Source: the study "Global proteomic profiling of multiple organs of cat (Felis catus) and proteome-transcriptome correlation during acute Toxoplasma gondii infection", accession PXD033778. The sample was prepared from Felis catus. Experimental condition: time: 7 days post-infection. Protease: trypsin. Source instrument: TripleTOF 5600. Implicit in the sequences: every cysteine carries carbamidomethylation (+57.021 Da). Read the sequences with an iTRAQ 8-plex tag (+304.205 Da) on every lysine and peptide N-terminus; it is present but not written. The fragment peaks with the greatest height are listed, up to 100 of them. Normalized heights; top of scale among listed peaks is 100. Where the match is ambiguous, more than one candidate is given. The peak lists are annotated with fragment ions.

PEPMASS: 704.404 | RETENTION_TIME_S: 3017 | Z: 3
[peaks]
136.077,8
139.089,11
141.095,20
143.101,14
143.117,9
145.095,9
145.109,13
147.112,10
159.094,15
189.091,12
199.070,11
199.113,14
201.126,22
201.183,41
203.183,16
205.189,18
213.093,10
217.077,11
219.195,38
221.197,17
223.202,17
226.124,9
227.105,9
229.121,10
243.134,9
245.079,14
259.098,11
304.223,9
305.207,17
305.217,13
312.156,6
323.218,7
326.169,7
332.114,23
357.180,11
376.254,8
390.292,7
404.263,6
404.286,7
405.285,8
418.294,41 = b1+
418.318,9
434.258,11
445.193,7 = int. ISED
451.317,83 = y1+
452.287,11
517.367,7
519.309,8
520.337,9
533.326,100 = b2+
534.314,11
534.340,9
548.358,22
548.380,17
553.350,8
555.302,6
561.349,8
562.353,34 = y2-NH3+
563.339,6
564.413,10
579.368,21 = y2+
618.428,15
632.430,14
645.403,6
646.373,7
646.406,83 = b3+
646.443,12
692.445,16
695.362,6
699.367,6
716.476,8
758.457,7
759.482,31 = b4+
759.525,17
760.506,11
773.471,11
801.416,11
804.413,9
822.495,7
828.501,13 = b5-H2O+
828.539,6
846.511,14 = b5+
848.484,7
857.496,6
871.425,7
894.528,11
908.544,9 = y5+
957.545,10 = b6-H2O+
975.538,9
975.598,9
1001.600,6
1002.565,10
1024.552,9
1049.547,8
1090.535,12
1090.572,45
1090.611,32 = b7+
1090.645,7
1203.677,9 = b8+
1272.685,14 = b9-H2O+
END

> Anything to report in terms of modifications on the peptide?
No reportable modification.

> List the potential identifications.
#1 LDIISEDISELQK (0.99)